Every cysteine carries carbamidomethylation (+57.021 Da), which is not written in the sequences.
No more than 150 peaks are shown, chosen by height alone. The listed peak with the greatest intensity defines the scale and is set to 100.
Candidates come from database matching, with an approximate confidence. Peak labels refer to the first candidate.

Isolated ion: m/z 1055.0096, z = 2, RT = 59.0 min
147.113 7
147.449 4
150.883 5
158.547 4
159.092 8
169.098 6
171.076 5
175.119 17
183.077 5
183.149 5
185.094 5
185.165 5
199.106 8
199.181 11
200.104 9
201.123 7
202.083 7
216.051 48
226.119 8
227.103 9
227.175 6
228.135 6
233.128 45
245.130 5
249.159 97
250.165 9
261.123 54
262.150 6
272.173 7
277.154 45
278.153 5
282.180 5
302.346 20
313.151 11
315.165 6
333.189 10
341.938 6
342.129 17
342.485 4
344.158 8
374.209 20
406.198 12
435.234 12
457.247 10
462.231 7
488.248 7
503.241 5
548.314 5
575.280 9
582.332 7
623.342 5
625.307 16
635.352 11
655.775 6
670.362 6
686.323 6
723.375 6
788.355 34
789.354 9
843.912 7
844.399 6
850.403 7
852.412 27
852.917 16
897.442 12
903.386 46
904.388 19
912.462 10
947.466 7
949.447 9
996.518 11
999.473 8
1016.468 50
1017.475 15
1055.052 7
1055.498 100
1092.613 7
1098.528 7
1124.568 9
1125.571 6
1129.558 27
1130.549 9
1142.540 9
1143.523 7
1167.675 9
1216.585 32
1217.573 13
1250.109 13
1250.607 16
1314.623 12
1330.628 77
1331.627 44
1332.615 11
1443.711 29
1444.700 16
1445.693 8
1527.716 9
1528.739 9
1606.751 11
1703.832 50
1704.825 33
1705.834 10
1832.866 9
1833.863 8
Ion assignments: 175.119: y1 +R, 262.150: y2 +S, 333.189: y3 +A, 462.231: y4 +E, 788.355: y6 +YY, 903.386: y7 +D, 1016.468: y8 +I, 1129.558: y9 +L, 1216.585: y10 +S, 1330.628: y11 +N, 1443.711: y12 +I, 1703.832: y14 +PY, 852.412: y14²⁺, 1832.866: y15 +E, 277.154: b2 +YI, 406.198: b3 +E, 843.912: y14-NH3²⁺, 249.159: a2, 199.106: int(EP-CO), 199.181: int(LI-CO), 201.123: int(SL), 202.083: int(NS), 227.103: int(EP), 227.175: int(LI), 228.135: int(IN), 233.128: int(PY-CO), 261.123: int(PY), 315.165: int(INS), 374.209: int(PYI), 488.248: int(PYIN), 575.280: int(PYINS), 250.165: a2 M+1, 789.354: y6 M+1, 852.917: y14²⁺ M+1, 904.388: y7 M+1, 1017.475: y8 M+1, 1331.627: y11 M+1, 1704.825: y14 M+1, 1705.834: y14 M+2, 1833.863: y15 M+1
Best candidate: YIEPYINSLIDYYEASR
Estimated confidence: 99%
Formula: C98H141N21O31 | Monoisotopic mass: 2108.0102 Da | Mass error: -2.6 ppm | Intensity explained: 59% | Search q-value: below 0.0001 | Observed mass: 2108.005 Da | Order not shown by the fragments: Y1-I2, P4-Y5

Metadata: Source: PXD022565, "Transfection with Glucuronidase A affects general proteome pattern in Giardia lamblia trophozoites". Origin (species): Giardia duodenalis assemblage B. Conditions of this sample: strain: WBC6; material: trophozoites; genotype: wild type (untransfected); medium: modified TYI-S-33. The peptides come from proteins digested with trypsin. Fragmentation by HCD; spectra measured on Q Exactive HF.